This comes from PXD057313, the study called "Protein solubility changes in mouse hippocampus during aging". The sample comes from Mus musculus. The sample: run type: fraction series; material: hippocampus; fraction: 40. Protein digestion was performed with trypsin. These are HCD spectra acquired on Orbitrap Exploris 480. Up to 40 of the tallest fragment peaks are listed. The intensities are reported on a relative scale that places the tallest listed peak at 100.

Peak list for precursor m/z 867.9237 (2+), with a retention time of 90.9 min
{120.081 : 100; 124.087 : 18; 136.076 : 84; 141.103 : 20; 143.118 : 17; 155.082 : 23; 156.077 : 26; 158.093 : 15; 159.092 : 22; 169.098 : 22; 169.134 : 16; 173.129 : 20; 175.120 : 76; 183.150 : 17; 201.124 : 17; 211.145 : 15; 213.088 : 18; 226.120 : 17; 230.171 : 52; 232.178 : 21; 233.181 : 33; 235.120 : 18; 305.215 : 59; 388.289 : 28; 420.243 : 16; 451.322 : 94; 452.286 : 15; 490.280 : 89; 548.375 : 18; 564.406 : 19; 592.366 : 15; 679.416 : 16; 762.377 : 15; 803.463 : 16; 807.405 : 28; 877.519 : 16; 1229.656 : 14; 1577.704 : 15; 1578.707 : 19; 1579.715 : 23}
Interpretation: [TMTpro]-FMTEDTTDAPFR
Est. probability: 0.90
PTMs: a TMTpro tag on the N-terminus | Formula: C70[13C]7H116N16[15N]2O25S | Bond coverage: 4 of 11 | From protein: Leukocyte elastase inhibitor A (Serpinb1a, Q9D154) | Position in protein: 175-186 | Protein's organism: Mus musculus | Precursor neutral mass: 1733.833 Da
Identified fragments: 120.081 F immonium | 158.093 y1-NH3 | 175.120 y1 | 305.215 tag ion | 452.286 b1 | 490.280 y4 | 807.405 y7